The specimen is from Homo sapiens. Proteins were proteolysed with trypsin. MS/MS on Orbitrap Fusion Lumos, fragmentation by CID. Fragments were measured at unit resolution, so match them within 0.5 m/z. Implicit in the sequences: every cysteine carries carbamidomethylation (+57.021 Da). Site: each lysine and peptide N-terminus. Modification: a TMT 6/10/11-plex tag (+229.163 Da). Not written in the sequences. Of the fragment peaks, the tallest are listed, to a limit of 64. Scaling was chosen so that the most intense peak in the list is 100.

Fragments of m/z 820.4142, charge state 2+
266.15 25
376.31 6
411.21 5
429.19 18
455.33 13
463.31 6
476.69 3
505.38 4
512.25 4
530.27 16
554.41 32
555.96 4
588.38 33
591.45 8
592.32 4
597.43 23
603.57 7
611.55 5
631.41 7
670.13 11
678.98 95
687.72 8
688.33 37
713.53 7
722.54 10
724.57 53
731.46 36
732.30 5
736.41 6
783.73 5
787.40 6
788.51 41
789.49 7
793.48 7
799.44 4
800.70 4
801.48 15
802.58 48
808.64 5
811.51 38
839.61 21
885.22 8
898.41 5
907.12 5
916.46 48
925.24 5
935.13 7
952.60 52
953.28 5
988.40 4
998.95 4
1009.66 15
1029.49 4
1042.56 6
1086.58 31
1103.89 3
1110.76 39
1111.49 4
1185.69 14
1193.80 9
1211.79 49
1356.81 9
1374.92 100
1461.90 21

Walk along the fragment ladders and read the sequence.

From precursor m/z 820.4142 and charge 2+, the neutral mass comes to 1638.814 Da.

Reading from the C-terminal end, the y series starts at water plus a proton (19.018):
y2 266.15: +247.13 = tentatively C(+57.02) + S, order unknown
y3 429.19: +163.04 = Y
y4 530.27: +101.08 = T
y5 631.41: +101.14 = T
y6 688.33: +56.92 = G
y7 801.48: +113.15 = L/I
y8 916.46: +114.98 = D
y9 1029.49: +113.03 = L/I
y10 1086.58: +57.09 = G
y11 1185.69: +99.11 = V
MH+ minus the last y ion: 454.13 = tentatively P + Q, after taking off the terminal +229.16, order unknown

Reading from the N-terminal end, the b series starts at a proton (1.007):
b? 455.33: +454.32 = tentatively P + Q, after taking off the terminal +229.16, order unknown
b? 554.41: +99.08 = V
b? 611.55: +57.14 = G
b? 724.57: +113.02 = L/I
b? 839.61: +115.04 = D
b? 952.60: +112.99 = L/I
b? 1009.66: +57.06 = G
b? 1110.76: +101.10 = T
b? 1211.79: +101.03 = T
b? 1374.92: +163.13 = Y
b? 1461.90: +86.98 = S
Delta (MH+ - H2O - last b): 159.91 = C(+57.02)

From these steps alone: <gap 454.32>VGLDLGTTYSC. Each L may be isoleucine.

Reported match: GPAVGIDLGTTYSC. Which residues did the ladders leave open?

454.32: [TMT6plex]-GPA, 454.274 by calculation
Its calculated mass is 1638.813 Da, and the precursor gives 1638.814.

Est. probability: 99%
Fragment matches:
| m/z | ion |
|---|---|
| 266.15 | y2 |
| 411.21 | y3-H2O |
| 429.19 | y3 |
| 455.33 | b3 |
| 512.25 | y4-H2O |
| 530.27 | y4 |
| 554.41 | b4 |
| 611.55 | b5 |
| 631.41 | y5 |
| 688.33 | y6 |
| 724.57 | b6 |
| 801.48 | y7 |
| 811.51 | prec-H2O^2 |
| 839.61 | b7 |
| 898.41 | y8-H2O |
| 916.46 | y8 |
| 952.60 | b8 |
| 1009.66 | b9 |
| 1029.49 | y9 |
| 1086.58 | y10 |
| 1110.76 | b10 |
| 1185.69 | y11 |
| 1193.80 | b11-H2O |
| 1211.79 | b11 |
| 1356.81 | b12-H2O |
| 1374.92 | b12 |
| 1461.90 | b13 |